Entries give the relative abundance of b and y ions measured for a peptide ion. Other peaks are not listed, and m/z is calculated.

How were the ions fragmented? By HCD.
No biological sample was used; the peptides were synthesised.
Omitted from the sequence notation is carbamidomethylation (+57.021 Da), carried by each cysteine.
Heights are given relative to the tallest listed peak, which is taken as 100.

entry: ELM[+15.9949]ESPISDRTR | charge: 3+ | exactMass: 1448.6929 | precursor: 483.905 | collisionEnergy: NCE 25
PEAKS
175.119 (1) (y1)
216.638 (3) (y3++)
243.134 (4) (b2)
317.667 (8) (y5++)
374.209 (2) (y6++)
390.169 (1) (b3)
422.735 (45) (y7++)
432.268 (1) (y3)
466.251 (69) (y8++)
530.773 (100) (y9++)
604.290 (63) (y10++)
634.327 (1) (y5)
660.832 (2) (y11++)
//

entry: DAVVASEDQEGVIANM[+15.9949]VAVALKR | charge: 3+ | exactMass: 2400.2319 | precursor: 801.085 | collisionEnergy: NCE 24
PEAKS
175.119 (3) (y1)
187.071 (37) (b2)
286.140 (100) (b3)
303.214 (2) (y2)
378.758 (1) (y7++)
385.208 (35) (b4)
416.298 (1) (y3)
456.245 (17) (b5)
487.335 (4) (y4)
509.297 (1) (y9++)
543.277 (3) (b6)
544.816 (2) (y10++)
586.404 (2) (y5)
601.358 (3) (y11++)
657.441 (3) (y6)
672.320 (1) (b7)
679.403 (6) (y13++)
743.924 (4) (y14++)
756.509 (2) (y7)
787.347 (1) (b8)
807.953 (7) (y15++)
865.467 (15) (y16++)
903.544 (1) (y8)
915.405 (1) (b9)
929.988 (16) (y17++)
973.504 (64) (y18++)
1009.023 (98) (y19++)
1017.587 (3) (y9)
1044.448 (1) (b10)
1058.557 (59) (y20++)
1088.625 (5) (y10)
1108.091 (3) (y21++)
1201.708 (4) (y11)
1357.798 (2) (y13)
//

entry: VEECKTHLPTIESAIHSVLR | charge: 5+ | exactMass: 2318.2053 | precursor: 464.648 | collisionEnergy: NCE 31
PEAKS
175.119 (36) (y1)
229.118 (41) (b2)
288.203 (17) (y2)
306.185 (77) (y5++)
358.161 (9) (b3)
362.727 (21) (y6++)
387.271 (16) (y3)
398.245 (19) (y7++)
441.586 (11) (y12+++)
441.761 (65) (y8++)
442.700 (15) (b7++)
474.303 (96) (y4)
499.242 (15) (b8++)
506.283 (45) (y9++)
562.825 (10) (y10++)
598.292 (23) (b10++)
611.362 (100) (y5)
613.349 (8) (y11++)
661.875 (5) (y12++)
724.446 (21) (y6)
747.334 (3) (b6)
795.484 (10) (y7)
882.516 (17) (y8)
884.393 (11) (b7)
997.477 (14) (b8)
1011.558 (11) (y9)
//

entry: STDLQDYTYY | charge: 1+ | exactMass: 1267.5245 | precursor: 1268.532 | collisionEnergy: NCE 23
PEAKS
189.087 (1) (b2)
304.114 (13) (b3)
345.145 (8) (y2)
417.198 (23) (b4)
446.192 (3) (y3)
545.257 (36) (b5)
609.255 (9) (y4)
660.284 (56) (b6)
724.282 (6) (y5)
823.347 (91) (b7)
852.341 (21) (y6)
924.395 (100) (b8)
965.425 (6) (y7)
1080.452 (2) (y8)
1087.458 (78) (b9)
//